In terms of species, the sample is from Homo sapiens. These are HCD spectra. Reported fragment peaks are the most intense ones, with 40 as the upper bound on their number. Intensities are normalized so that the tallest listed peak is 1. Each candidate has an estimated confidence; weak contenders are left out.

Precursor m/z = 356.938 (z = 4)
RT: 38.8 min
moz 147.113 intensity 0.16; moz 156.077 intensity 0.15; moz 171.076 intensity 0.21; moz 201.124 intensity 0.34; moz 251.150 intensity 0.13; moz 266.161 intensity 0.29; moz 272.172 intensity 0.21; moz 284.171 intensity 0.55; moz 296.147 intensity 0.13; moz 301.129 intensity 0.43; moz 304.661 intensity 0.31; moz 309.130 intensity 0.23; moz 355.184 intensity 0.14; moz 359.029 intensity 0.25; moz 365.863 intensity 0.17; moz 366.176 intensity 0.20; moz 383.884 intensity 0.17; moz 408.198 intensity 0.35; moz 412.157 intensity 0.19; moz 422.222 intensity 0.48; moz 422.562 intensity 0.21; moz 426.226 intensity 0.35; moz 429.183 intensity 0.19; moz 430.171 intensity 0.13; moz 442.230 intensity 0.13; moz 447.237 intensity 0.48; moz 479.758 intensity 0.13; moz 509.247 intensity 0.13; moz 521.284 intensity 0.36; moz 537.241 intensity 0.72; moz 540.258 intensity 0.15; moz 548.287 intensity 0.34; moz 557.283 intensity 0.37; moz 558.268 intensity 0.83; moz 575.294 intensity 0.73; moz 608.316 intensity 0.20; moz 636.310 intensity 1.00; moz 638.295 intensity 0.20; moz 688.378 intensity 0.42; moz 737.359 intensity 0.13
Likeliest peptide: TDIHGNVLQYHK (confidence 0.99)
Chemical formula: C63H97N19O19
Explained intensity: 45%
Cleavages seen: 8 of 11
Protein match: 3'(2'),5'-bisphosphate nucleotidase 1 (BPNT1, O95861)
Protein positions: 263-274
Species: Homo sapiens
Fragment matches: 147.113 is y1, 284.171 is y2, 447.237 is y3, 575.294 is y4, 688.378 is y5, 479.758 is y8^2, 548.287 is y9^2, 365.863 is y9^3, 638.295 is b6, 737.359 is b7, 266.161 is y2-18, 557.283 is y4-18, 558.268 is y4-17, 309.130 is HGN internal, 366.176 is DIH internal, 408.198 is HGNV internal